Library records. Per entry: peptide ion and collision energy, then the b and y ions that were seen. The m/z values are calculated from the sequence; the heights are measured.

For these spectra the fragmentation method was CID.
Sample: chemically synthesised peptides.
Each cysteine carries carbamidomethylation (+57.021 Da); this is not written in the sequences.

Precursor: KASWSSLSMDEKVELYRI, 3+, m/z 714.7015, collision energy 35
200.14 (1) (b2+)
226.14 (1) (y3++)
237.13 (1) (b4++)
287.17 (1) (b3+)
288.20 (4) (y2+)
324.16 (1) (b6++)
347.20 (1) (y5++)
424.22 (1) (b8++)
451.27 (15) (y3+)
460.78 (12) (y7++)
473.25 (5) (b4+)
525.30 (20) (y8++)
547.25 (1) (b10++)
560.28 (4) (b5+)
564.35 (28) (y4+)
582.82 (5) (y9++)
611.77 (3) (b11++)
647.31 (5) (b6+)
648.34 (11) (y10++)
691.85 (15) (y11++)
693.39 (71) (y5+)
725.36 (5) (b13++)
748.39 (6) (y12++)
760.40 (10) (b7+)
789.88 (9) (b14++)
792.46 (76) (y6+)
835.43 (38) (y14++)
846.42 (7) (b15++)
847.43 (8) (b8+)
920.56 (15) (y7+)
927.95 (3) (b16++)
928.47 (23) (y15++)
971.98 (82) (y16++)
978.47 (7) (b9+)
1006.00 (4) (b17++)
1007.50 (100) (y17++)
1049.60 (7) (y8+)
1093.50 (35) (b10+)
1164.63 (5) (y9+)
1222.54 (18) (b11+)
1295.67 (2) (y10+)
1350.64 (4) (b12+)
1382.70 (3) (y11+)
1495.78 (1) (y12+)
1582.81 (1) (y13+)
1669.85 (1) (y14+)

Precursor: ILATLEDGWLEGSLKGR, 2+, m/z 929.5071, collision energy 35
360.24 (5) (y3+)
399.26 (2) (b4+)
430.25 (4) (y8++)
473.32 (6) (y4+)
512.34 (6) (b5+)
523.29 (4) (y9++)
551.80 (9) (y10++)
560.35 (8) (y5+)
609.32 (1) (y11++)
617.37 (33) (y6+)
641.39 (9) (b6+)
673.84 (2) (y12++)
730.38 (6) (y13++)
746.42 (30) (y7+)
756.41 (23) (b7+)
780.90 (11) (y14++)
813.44 (8) (b8+)
813.94 (8) (b15++)
816.42 (54) (y15++)
842.45 (1) (b16++)
859.50 (34) (y8+)
872.97 (12) (y16++)
999.51 (7) (b9+)
1045.58 (9) (y9+)
1102.60 (100) (y10+)
1112.60 (10) (b10+)
1217.63 (29) (y11+)
1241.64 (8) (b11+)
1298.66 (1) (b12+)
1346.67 (25) (y12+)
1385.69 (1) (b13+)
1459.75 (10) (y13+)
1498.78 (4) (b14+)
1560.80 (5) (y14+)
1626.87 (2) (b15+)
1631.84 (5) (y15+)
1683.90 (2) (b16+)

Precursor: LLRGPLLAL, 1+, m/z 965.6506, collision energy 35
316.22 (1) (y3+)
383.28 (16) (b3+)
429.31 (1) (y4+)
440.30 (5) (b4+)
526.36 (2) (y5+)
537.35 (3) (b5+)
583.38 (3) (y6+)
650.43 (5) (b6+)
739.48 (13) (y7+)
763.52 (9) (b7+)
834.56 (32) (b8+)
852.57 (100) (y8+)

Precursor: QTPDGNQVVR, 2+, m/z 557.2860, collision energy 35
175.12 (8) (y1+)
230.11 (11) (b2+)
274.19 (10) (y2+)
308.18 (1) (y5++)
327.17 (1) (b3+)
373.26 (6) (y3+)
394.21 (1) (y7++)
442.19 (1) (b4+)
442.73 (100) (y8++)
493.26 (1) (y9++)
499.21 (1) (b5+)
501.31 (6) (y4+)
613.26 (1) (b6+)
615.36 (2) (y5+)
672.38 (6) (y6+)
741.32 (1) (b7+)
787.41 (1) (y7+)
840.38 (1) (b8+)
884.46 (41) (y8+)
939.45 (1) (b9+)
985.51 (1) (y9+)

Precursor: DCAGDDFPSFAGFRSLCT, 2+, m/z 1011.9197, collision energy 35
347.10 (2) (b3+)
393.18 (1) (y3+)
404.12 (4) (b4+)
480.21 (2) (y4+)
519.15 (7) (b5+)
573.27 (1) (y10++)
634.18 (9) (b6+)
636.31 (21) (y5+)
695.33 (2) (y12++)
752.85 (1) (y13++)
772.32 (1) (b14++)
781.25 (39) (b7+)
783.38 (11) (y6+)
810.36 (1) (y14++)
815.83 (2) (b15++)
838.87 (6) (y15++)
840.40 (48) (y7+)
872.38 (14) (b16++)
874.39 (13) (y16++)
911.44 (33) (y8+)
952.39 (55) (b17++)
954.41 (5) (y17++)
965.33 (4) (b9+)
1058.51 (10) (y9+)
1112.40 (13) (b10+)
1145.54 (6) (y10+)
1183.44 (17) (b11+)
1240.46 (4) (b12+)
1242.59 (100) (y11+)
1387.53 (8) (b13+)
1389.66 (20) (y12+)
1504.69 (6) (y13+)
1543.63 (8) (b14+)
1619.72 (3) (y14+)
1630.66 (3) (b15+)
1676.74 (4) (y15+)
1743.74 (19) (b16+)
1747.77 (2) (y16+)

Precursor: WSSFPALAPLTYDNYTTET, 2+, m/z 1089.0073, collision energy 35
350.16 (1) (y3+)
361.15 (1) (b3+)
451.20 (1) (y4+)
508.22 (3) (b4+)
605.27 (1) (b5+)
614.27 (1) (y5+)
676.31 (2) (b6+)
728.31 (2) (y6+)
789.39 (21) (b7+)
843.34 (14) (y7+)
860.43 (54) (b8+)
1006.40 (7) (y8+)
1070.57 (15) (b10+)
1107.45 (5) (y9+)
1171.61 (6) (b11+)
1220.53 (1) (y10+)
1317.58 (100) (y11+)
1334.68 (8) (b12+)
1388.62 (40) (y12+)
1449.70 (2) (b13+)
1501.71 (5) (y13+)
1563.75 (1) (b14+)
1572.74 (1) (y14+)
1669.80 (12) (y15+)
1726.81 (5) (b15+)
1816.86 (1) (y16+)
1827.86 (3) (b16+)
1928.91 (3) (b17+)